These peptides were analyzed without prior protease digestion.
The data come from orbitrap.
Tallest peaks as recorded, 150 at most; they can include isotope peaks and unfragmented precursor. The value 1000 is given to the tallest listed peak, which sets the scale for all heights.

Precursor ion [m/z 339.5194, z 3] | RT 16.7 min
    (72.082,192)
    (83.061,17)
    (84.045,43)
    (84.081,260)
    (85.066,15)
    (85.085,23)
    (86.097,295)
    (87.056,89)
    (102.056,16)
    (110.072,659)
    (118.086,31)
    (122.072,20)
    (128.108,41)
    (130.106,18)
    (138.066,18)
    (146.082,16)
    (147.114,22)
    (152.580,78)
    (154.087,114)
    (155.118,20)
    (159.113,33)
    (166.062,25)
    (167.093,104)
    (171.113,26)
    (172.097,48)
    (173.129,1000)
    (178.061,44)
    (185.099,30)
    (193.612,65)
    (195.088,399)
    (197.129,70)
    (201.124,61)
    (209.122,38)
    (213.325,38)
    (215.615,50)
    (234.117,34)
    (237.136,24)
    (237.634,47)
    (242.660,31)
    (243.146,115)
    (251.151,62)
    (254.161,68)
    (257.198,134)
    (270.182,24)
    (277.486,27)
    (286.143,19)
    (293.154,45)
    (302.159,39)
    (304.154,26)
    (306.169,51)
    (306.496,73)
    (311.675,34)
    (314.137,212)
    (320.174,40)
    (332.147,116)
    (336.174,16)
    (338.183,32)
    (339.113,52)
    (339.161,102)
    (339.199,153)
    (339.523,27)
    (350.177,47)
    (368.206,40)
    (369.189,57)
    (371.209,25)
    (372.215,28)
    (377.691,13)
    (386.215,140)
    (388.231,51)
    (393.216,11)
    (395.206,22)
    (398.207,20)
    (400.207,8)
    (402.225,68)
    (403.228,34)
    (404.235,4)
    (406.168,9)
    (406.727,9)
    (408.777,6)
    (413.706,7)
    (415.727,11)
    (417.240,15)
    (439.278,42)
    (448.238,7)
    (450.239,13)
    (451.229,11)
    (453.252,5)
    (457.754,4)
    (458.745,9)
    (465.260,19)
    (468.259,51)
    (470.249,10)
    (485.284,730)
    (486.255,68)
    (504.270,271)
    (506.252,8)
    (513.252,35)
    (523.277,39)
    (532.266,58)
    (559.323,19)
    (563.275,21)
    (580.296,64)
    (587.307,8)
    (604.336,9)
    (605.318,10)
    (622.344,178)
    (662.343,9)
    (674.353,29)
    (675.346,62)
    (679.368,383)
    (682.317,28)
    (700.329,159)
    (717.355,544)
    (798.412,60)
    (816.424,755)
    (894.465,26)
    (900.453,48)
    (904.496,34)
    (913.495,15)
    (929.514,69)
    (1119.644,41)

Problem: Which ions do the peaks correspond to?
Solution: 118.09 = y1; 388.23 = y3; 485.28 = y4; 243.15 = y4²⁺; 622.34 = y5; 311.68 = y5²⁺; 679.37 = y6; 816.42 = y7; 929.51 = y8; 465.26 = y8²⁺; 201.12 = b2; 395.21 = b4; 532.27 = b5; 393.22 = b7²⁺; 450.24 = b8²⁺; 371.21 = y3-NH3; 468.26 = y4-NH3; 605.32 = y5-NH3; 662.34 = y6-NH3; 400.21 = y7-NH3²⁺; 320.17 = b3-H2O; 173.13 = a2; 504.27 = a5; 167.09 = int HG-CO; 195.09 = int HG; 251.15 = int LH; 254.16 = int PR; 332.15 = int HGH; 368.21 = int PRN; 72.08 = imm V; 86.10 = imm L/I; 87.06 = imm N; 110.07 = imm H

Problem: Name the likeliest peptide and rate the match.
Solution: SLHGHPRNV - 0.99

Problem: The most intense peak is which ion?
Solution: m/z 173.129 = a2; the first 2 residues (SL), charge 1+, minus CO.

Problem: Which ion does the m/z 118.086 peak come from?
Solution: At m/z 118.086 the ion is y1, which denotes the last residue (V), charge 1+.